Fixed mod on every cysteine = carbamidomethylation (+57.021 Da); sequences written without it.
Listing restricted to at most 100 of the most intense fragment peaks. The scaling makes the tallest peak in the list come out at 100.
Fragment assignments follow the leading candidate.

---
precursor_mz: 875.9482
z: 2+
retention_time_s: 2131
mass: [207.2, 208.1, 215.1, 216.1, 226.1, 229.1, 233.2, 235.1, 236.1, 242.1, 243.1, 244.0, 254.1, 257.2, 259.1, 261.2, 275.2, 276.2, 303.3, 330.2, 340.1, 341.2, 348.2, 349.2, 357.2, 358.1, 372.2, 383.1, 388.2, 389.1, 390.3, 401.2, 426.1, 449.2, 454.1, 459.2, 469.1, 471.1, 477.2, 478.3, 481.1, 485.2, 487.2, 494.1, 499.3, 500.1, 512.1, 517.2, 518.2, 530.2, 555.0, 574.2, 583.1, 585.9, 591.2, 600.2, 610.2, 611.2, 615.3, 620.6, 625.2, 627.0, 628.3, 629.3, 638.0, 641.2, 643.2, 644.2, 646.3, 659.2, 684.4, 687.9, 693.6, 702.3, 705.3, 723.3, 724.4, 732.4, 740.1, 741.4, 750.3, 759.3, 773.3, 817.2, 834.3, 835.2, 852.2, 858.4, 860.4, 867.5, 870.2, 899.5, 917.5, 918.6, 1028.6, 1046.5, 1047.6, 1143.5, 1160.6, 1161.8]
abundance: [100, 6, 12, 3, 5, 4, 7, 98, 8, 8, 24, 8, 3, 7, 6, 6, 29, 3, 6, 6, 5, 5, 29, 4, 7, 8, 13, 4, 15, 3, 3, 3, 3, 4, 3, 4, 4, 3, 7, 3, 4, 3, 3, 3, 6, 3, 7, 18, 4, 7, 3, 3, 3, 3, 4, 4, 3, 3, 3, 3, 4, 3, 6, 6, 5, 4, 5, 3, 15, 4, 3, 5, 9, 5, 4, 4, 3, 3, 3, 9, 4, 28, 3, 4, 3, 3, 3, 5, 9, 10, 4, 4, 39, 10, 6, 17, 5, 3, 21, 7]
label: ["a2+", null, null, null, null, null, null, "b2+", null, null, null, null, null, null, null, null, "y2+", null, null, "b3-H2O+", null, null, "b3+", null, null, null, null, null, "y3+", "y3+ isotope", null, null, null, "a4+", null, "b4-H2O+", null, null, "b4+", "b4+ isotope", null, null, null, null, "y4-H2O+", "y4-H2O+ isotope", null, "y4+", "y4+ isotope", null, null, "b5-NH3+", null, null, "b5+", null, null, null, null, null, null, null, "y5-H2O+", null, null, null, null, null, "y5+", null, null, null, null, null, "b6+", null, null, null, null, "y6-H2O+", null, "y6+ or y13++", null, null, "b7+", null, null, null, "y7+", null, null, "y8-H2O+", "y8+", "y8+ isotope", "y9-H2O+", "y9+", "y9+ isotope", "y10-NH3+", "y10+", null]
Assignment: SFLENNEGTLEEIKK
P(correct): 0.99
Also possible: nothing close
Modified residues: none
Molecular formula: C76H123N19O28
Theoretical neutral mass: 1749.8785 Da
Mass error: +1.9 ppm
Matched intensity: 60%
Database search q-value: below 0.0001
Measured neutral mass: 1749.882 Da

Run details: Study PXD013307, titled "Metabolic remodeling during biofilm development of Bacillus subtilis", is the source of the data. The sample is from Bacillus subtilis subsp. subtilis NCIB 3610 = ATCC 6051 = DSM 10. Sample details: strain: NCIB 3610; material: pellicle biofilm cells; time: 32 h. The sample was digested using trypsin. Fragmentation mode: HCD. Fragments were measured at unit resolution, so match them within 0.5 m/z.